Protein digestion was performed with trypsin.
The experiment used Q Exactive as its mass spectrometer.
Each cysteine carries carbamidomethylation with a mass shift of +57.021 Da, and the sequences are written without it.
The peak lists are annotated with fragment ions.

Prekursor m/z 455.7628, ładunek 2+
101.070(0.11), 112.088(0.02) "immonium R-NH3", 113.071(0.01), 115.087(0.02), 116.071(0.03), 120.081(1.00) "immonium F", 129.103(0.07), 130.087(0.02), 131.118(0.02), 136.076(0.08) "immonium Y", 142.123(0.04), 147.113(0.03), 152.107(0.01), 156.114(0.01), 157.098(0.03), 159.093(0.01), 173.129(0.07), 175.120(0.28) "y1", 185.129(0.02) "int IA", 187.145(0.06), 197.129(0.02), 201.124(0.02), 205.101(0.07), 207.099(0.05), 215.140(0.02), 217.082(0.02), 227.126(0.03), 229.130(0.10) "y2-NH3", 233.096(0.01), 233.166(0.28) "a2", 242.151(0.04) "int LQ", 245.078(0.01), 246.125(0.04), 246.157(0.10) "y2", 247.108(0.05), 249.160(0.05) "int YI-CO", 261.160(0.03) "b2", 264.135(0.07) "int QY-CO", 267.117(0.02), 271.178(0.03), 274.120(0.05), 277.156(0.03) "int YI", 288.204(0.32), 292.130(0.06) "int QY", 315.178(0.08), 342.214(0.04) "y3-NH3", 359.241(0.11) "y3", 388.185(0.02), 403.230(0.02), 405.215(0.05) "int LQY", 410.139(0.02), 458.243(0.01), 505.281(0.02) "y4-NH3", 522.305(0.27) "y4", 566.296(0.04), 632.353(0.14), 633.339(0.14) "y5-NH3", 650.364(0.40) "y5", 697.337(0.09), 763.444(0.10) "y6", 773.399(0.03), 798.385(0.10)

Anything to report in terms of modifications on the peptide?
No.

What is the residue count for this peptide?
The peptide is 7 residues long.

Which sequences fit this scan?
FLQYIAR (firm)
Likely also present: ITMYDIR (2+), giving b2 (215.140); y2 (288.204); y3 (403.230); y4 (566.296); y5 (697.337); y6 (798.385)